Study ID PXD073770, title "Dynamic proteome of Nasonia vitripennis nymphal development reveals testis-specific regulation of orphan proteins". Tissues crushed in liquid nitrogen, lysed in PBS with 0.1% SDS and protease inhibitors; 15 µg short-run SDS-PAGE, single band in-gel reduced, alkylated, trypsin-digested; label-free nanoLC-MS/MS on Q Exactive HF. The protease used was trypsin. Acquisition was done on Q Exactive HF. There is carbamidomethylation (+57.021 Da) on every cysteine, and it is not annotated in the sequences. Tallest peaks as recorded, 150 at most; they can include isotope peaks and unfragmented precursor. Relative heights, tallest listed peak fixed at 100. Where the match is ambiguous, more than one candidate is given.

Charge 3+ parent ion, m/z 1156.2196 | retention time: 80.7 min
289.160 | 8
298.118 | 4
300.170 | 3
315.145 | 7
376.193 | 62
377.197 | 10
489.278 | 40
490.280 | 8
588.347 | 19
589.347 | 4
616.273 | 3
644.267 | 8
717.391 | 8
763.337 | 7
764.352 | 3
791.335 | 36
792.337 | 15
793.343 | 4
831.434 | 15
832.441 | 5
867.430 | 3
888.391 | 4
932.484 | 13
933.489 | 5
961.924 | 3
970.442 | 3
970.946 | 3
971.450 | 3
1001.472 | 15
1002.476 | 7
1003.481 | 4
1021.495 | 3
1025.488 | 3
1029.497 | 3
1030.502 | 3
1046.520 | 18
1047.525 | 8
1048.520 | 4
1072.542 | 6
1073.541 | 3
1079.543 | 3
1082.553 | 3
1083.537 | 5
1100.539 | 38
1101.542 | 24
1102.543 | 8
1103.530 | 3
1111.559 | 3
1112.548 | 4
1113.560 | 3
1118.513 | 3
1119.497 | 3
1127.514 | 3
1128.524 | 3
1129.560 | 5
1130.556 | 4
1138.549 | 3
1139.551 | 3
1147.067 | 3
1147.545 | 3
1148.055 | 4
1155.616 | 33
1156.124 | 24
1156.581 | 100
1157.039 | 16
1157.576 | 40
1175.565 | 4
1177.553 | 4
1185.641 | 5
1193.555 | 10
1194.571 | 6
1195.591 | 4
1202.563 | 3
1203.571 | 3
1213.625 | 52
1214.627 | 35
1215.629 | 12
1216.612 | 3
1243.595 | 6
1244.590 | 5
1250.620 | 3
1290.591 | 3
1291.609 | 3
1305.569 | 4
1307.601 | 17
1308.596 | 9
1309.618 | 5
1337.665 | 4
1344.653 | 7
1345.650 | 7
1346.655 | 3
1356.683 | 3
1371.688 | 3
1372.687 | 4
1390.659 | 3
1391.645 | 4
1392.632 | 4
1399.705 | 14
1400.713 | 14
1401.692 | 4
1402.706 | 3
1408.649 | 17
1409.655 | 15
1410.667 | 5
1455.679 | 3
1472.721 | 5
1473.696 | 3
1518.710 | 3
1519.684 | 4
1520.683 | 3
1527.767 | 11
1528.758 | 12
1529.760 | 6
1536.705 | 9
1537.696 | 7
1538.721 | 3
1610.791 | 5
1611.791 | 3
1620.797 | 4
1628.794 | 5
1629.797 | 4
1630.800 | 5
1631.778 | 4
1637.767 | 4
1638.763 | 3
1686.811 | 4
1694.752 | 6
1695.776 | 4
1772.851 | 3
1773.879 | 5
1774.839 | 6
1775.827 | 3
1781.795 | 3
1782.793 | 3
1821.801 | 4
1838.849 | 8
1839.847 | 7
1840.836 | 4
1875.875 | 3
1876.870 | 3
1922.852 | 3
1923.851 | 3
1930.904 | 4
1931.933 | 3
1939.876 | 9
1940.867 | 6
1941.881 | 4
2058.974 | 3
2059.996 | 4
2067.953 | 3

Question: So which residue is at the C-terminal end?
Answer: Residue: arginine (R).

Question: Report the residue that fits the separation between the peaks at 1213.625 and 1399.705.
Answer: With a residue mass of 186.079, tryptophan (W) matches the gap of 186.080.

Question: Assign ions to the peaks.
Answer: y2 289.160; y3 376.193; y4 489.278; y5 588.347; y6 717.391; y7 831.434; y8 932.484; y9 1046.520; y10 1193.555; y11 1307.601; y12 1408.649; y13 1536.705; y14 1637.767; y15 1694.752; y16 1781.795; y17 1838.849; y18 1939.876; y18^2 970.442; y19 2067.953; y20^2 1127.514; b5 644.267; b6 791.335; b7 888.391; b8 1001.472; b9 1100.539; b10 1213.625; b11 1399.705; b12 1527.767; b13 1628.794; b15 1772.851; b17 1930.904; b18 2058.974; y9-17 1029.497; y10-64 1129.560; y10-18 1175.565; y11-64 1243.595; y11-17 1290.591; y12-64 1344.653; y12-18 1390.659; y13-18 1518.710; y13-17 1519.684; y17-64 1774.839; y17-17 1821.801; y18-64 1875.875; y18-17 1922.852; y18-17^2 961.924; y20-18^2 1118.513; b13-18 1610.791; b18-17^2 1021.495; b21-17^2 1202.563; b23-18^2 1309.618; a5 616.273; a6 763.337; a9 1072.542; int IW 300.170; int WQ 315.145; y3 iso1 377.197; y4 iso1 490.280; y5 iso1 589.347; b6 iso1 792.337; b6 iso2 793.343; y7 iso1 832.441; y8 iso1 933.489; y18^2 iso1 970.946; y18^2 iso2 971.450; b8 iso1 1002.476; b8 iso2 1003.481; y9-17 iso1 1030.502; y9 iso1 1047.525; y9 iso2 1048.520; a9 iso1 1073.541; b9 iso1 1101.542; b9 iso2 1102.543; y10-64 iso1 1130.556; b10 iso1 1214.627; b10 iso2 1215.629; y11-64 iso1 1244.590; y11 iso1 1308.596; y12-64 iso1 1345.650; y12-64 iso2 1346.655; b11 iso1 1400.713; y12 iso1 1409.655; y12 iso2 1410.667; y13-17 iso1 1520.683; b12 iso1 1528.758; b12 iso2 1529.760; y13 iso1 1537.696; b13-18 iso1 1611.791; b13 iso1 1629.797; b13 iso2 1630.800; y14 iso1 1638.763; y17-64 iso1 1775.827; y16 iso1 1782.793; y17 iso1 1839.847; y17 iso2 1840.836; y18-64 iso1 1876.870; y18-17 iso1 1923.851; y18 iso1 1940.867; y18 iso2 1941.881

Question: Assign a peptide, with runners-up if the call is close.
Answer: {"LYDDHFPLVIWQTGSGTQTNM[Oxidation]NTNEVISNR": "99%"}

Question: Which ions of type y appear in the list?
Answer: y2, y3, y4, y5, y6, y7, y8, y9, y10, y11, y12, y13, y14, y15, y16, y17, y18, y19 and y20.

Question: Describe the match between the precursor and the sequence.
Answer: Expected m/z 1156.2159; deviation +3.2 ppm.

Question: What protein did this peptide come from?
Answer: fumarate hydratase (A0A7M7TBK3), residues 129 to 158; the same sequence is also encoded elsewhere (other genes: 3).